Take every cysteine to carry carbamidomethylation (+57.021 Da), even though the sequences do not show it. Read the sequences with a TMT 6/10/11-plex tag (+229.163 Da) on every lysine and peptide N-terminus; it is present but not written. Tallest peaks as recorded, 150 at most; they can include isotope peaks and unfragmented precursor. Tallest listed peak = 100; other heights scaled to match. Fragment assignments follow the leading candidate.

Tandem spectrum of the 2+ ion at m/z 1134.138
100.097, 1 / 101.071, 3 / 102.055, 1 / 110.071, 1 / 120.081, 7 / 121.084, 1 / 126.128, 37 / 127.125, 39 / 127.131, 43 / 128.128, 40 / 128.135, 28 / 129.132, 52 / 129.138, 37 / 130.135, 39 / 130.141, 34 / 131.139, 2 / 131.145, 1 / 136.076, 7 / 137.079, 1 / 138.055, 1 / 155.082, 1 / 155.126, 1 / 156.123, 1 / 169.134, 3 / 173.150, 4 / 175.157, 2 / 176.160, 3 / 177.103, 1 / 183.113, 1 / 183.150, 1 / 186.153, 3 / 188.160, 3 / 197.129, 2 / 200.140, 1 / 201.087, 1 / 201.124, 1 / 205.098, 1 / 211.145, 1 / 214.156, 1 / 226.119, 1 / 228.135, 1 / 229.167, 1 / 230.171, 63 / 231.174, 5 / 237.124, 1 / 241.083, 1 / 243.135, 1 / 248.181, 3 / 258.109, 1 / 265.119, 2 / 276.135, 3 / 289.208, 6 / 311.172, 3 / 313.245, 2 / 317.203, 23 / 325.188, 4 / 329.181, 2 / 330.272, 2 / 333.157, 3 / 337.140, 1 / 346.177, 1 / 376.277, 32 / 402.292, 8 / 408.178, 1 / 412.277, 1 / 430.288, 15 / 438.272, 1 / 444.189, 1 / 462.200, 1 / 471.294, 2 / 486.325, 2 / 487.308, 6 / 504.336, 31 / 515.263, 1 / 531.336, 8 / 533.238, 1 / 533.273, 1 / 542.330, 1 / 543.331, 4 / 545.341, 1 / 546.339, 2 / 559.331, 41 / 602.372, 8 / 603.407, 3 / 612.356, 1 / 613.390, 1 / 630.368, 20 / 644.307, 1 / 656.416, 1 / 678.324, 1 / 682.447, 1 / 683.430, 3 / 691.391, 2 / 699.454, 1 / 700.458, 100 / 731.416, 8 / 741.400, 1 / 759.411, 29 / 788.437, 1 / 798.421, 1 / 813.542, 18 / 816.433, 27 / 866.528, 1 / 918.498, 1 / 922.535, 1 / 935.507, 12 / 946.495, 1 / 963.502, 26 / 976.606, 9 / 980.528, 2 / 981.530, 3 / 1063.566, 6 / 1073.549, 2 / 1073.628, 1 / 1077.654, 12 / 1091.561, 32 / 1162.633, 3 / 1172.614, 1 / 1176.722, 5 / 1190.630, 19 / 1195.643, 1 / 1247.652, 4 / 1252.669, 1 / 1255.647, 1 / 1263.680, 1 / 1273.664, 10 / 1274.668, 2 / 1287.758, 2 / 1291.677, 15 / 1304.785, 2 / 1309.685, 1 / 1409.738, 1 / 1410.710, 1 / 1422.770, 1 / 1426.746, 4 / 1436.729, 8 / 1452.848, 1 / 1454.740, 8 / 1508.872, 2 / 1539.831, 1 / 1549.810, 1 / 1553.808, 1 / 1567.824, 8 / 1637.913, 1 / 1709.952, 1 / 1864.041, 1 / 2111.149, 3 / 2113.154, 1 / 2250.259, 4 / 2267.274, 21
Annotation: {"700.458": "y4", "230.171": "cleaved tag", "129.132": "reporter ion", "127.131": "reporter ion", "559.331": "b3", "128.128": "reporter ion", "130.135": "reporter ion", "127.125": "reporter ion", "129.138": "reporter ion", "126.128": "reporter ion", "130.141": "reporter ion", "376.277": "y1", "1091.561": "b8", "504.336": "y2", "759.411": "b5", "128.135": "reporter ion", "816.433": "b6", "963.502": "b7", "317.203": "b1", "2267.274": "precursor", "630.368": "b4", "1190.630": "b9", "813.542": "y5", "430.288": "b2", "1291.677": "b10", "1077.654": "y7", "935.507": "a7", "1273.664": "b10-H2O", "976.606": "y6", "531.336": "a3", "1567.824": "b12", "1436.729": "b11-H2O", "402.292": "a2", "731.416": "a5", "602.372": "a4", "1454.740": "b11", "136.076": "immonium Y", "120.081": "immonium F", "1063.566": "a8", "289.208": "a1", "487.308": "y2-NH3", "231.174": "cleaved tag 13C", "1176.722": "y8", "325.188": "int(PVQ)", "1426.746": "a11", "603.407": "y3", "169.134": "int(PV-CO)", "101.071": "immonium Q", "311.172": "int(QVT-H2O)", "333.157": "int(GFQ)", "276.135": "int(FQ)", "1162.633": "a9", "683.430": "y4-NH3", "1508.872": "y11", "197.129": "int(PV)", "131.139": "reporter ion", "265.119": "int(TY)", "1304.785": "y9", "329.181": "int(QVT)", "1073.549": "b8-H2O", "486.325": "y2-H2O", "1274.668": "b10-H2O 13C", "1287.758": "y9-NH3", "131.145": "reporter ion", "228.135": "int(QV)", "412.277": "b2-H2O", "798.421": "b6-H2O", "1172.614": "b9-H2O", "205.098": "int(GF)", "237.124": "int(TY-CO)", "177.103": "int(GF-CO)", "1549.810": "b12-H2O", "201.124": "int(VT)", "258.109": "int(AEG)", "183.113": "int(VT-H2O)", "462.200": "int(EGFQ)", "211.145": "int(LP)", "1263.680": "a10", "741.400": "b5-H2O", "201.087": "int(EA)", "682.447": "y4-H2O", "183.150": "int(LP-CO)", "137.079": "immonium Y 13C", "1539.831": "a12", "243.135": "int(LE)", "200.140": "int(QV-CO)", "612.356": "b4-H2O", "121.084": "immonium F 13C", "1637.913": "y12", "102.055": "immonium E", "438.272": "int(LPVQ)", "788.437": "a6"}
Peptide: SLEAEGFQVTYLPVQK (0.99)
Modified residues: only the fixed ones | Bond coverage: 15 of 15 | Measured neutral mass: 2266.261 Da

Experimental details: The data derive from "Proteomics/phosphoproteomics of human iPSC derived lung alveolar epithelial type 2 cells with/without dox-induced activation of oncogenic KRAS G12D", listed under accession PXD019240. This sample is of Homo sapiens origin. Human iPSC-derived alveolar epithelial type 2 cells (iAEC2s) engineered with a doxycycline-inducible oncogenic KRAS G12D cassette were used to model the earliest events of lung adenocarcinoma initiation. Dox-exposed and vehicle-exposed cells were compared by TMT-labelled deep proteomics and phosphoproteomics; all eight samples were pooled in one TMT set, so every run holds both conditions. Sample conditions: strain: iPSC line with NKX2-1 GFP and SFTPC tdTomato reporters; material: iPSC-derived alveolar epithelial type 2 cells; genotype: doxycycline-inducible KRAS G12D in AAVS1; extract: whole proteome; tmt mix: doxycycline vs vehicle. Protease used: trypsin. Instrument used: Q Exactive HF-X. Note that fragments of known charge are reported as if singly charged.